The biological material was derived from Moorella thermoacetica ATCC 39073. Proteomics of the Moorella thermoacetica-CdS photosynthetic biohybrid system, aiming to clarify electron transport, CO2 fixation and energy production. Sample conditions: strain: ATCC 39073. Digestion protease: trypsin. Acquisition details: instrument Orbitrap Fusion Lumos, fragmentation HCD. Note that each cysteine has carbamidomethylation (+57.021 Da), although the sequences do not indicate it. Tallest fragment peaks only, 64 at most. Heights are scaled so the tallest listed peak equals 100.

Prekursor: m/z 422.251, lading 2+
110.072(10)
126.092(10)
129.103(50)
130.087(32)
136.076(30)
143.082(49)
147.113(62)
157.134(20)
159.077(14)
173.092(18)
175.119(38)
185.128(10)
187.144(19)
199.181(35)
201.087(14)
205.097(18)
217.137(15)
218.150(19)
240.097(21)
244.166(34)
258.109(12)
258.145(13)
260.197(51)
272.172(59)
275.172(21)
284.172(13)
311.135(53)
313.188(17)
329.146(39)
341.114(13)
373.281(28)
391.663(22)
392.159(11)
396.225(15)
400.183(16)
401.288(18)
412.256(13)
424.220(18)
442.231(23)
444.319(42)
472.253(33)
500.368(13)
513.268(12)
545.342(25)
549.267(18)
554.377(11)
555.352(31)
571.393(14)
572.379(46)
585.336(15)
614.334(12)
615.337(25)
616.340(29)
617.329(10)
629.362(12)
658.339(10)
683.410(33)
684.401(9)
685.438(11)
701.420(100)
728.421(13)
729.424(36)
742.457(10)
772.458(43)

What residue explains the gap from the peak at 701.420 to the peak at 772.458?
The spacing of 71.038 matches alanine (A), whose residue mass is 71.037.

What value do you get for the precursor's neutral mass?
The expression (m/z − 1.00728) × 2 evaluates to 842.487 Da.

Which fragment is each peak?
147.113  y1 +K
260.197  y2 +L
373.281  y3 +L
444.319  y4 +A
572.379  y5 +Q
701.420  y6 +E
772.458  y7 +A
143.082  b2 +AA
400.183  b4 +EQ
129.103  y1-H2O
130.087  y1-NH3
555.352  y5-NH3
683.410  y6-H2O
311.135  internal AEQ-H2O
313.188  internal QAL
329.146  internal AEQ
442.231  internal EQAL

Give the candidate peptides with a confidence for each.
AAEQALLK
Est. probability: 0.99

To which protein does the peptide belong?
SLH domain-containing protein (Moth_0188, Q2RM16), residues 234 to 241; number of other genes with the same peptide: 2.

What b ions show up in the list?
b2 and b4.

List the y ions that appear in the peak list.
y1, y2, y3, y4, y5, y6 and y7.